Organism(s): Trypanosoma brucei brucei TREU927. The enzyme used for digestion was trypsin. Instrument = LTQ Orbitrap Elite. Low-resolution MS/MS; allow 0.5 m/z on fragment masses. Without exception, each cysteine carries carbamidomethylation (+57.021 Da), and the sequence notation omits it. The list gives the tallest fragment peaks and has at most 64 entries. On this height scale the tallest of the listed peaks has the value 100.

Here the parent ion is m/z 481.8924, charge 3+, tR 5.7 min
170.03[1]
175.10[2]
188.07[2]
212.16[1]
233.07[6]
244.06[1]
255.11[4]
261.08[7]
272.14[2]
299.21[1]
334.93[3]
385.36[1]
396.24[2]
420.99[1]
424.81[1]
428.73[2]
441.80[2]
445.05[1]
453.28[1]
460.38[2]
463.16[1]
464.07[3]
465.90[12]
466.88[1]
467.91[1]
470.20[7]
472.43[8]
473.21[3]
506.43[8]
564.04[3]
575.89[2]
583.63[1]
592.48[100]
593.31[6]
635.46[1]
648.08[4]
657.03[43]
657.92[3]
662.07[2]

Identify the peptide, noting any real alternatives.
MEGDELTEAHRR
Match confidence: firm, 99%

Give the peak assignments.
* 233.07 = a2
* 261.08 = b2
* 334.93 = y5^2+
* 441.80 = y7^2+
* 506.43 = y8^2+
* 564.04 = y9^2+
* 592.48 = y10^2+
* 657.03 = y11^2+

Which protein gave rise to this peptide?
CCHC-type domain-containing protein (28H13.350, Q586W3), residues 549 to 560.

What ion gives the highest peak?
Assignment for m/z 592.48: y10^2+, i.e. the last 10 residues (GDELTEAHRR), charge 2+.